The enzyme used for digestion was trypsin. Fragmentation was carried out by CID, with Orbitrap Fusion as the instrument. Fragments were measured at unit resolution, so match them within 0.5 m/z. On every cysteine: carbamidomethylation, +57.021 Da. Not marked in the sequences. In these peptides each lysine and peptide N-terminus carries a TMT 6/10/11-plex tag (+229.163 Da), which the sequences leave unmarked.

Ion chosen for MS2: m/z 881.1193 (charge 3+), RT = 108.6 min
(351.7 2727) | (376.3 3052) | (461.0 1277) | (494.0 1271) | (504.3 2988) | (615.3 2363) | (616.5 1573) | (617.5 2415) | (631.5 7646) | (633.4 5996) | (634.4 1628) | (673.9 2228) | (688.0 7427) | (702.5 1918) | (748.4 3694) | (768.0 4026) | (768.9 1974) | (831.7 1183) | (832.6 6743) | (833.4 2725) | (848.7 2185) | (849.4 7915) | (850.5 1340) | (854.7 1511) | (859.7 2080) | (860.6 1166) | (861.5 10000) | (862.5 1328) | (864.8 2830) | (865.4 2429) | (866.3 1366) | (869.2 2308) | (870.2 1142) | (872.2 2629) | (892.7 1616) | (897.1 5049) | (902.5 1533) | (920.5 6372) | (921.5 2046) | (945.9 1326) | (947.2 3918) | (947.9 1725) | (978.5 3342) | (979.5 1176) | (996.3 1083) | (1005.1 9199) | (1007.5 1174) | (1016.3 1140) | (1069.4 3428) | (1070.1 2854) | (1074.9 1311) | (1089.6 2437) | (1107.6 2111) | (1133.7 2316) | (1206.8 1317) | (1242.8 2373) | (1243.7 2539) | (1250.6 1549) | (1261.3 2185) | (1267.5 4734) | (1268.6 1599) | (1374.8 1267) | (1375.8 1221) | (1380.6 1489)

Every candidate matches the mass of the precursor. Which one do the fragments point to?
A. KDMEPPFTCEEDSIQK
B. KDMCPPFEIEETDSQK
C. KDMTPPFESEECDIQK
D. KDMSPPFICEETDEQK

D: KDMSPPFICEETDEQK.

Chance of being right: 99%
Annotated peaks: 376.3 is y1; 504.3 is y2; 633.4 is y3; 748.4 is y4; 849.4 is y5; 978.5 is y6; 1107.6 is y7; 1267.5 is y8; 1380.6 is y9; 861.5 is y12++; 702.5 is b2; 351.7 is b2++; 920.5 is b4; 461.0 is b4++; 631.5 is b7++; 1374.8 is b8; 688.0 is b8++; 768.0 is b9++; 832.6 is b10++; 897.1 is b11++; 947.2 is b12++; 1005.1 is b13++; 1069.4 is b14++; 1133.7 is b15++; 615.3 is y3-H2O; 1250.6 is y8-NH3; 902.5 is b4-H2O; 1243.7 is b7-H2O; 850.5 is y5 isotope; 921.5 is b4 isotope; 979.5 is y6 isotope; 1268.6 is y8 isotope; 1375.8 is b8 isotope